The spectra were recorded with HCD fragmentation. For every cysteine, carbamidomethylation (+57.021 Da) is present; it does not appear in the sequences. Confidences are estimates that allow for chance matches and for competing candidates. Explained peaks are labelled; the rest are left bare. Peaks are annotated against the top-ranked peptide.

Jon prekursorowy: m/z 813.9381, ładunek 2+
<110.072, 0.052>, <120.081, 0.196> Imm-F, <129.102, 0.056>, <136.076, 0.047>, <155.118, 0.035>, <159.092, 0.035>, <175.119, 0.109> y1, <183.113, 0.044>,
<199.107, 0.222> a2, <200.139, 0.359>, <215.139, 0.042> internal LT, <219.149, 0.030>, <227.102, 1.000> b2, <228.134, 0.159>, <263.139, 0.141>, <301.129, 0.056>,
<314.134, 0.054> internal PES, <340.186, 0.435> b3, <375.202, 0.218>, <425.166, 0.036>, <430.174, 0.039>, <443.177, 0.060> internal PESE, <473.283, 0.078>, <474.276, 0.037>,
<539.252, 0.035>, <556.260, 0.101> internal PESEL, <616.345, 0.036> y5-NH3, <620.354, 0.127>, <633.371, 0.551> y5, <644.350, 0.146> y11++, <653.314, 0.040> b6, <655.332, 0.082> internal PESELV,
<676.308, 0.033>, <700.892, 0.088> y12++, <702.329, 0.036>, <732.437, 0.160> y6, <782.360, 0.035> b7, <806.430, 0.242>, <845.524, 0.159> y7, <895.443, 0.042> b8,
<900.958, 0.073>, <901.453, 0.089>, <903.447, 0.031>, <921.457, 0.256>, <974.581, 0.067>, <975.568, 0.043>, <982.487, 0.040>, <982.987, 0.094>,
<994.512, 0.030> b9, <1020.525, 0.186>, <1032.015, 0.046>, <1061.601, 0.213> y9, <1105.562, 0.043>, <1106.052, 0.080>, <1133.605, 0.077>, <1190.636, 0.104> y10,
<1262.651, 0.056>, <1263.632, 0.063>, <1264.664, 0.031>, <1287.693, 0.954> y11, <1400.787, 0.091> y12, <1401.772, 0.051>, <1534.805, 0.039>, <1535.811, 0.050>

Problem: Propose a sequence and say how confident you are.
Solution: {"PELPESELVPFLTR": "99%"}
Probable second peptide in the scan: NLFVYHESGKEIVDWFNALR/3 at m/z 813.08, with b2 228.134, b3 375.202, y4 473.283, y5 620.354, y6 806.430, y7 921.457, y8 1020.525, y9 1133.605, y10 1262.651, y13 1534.805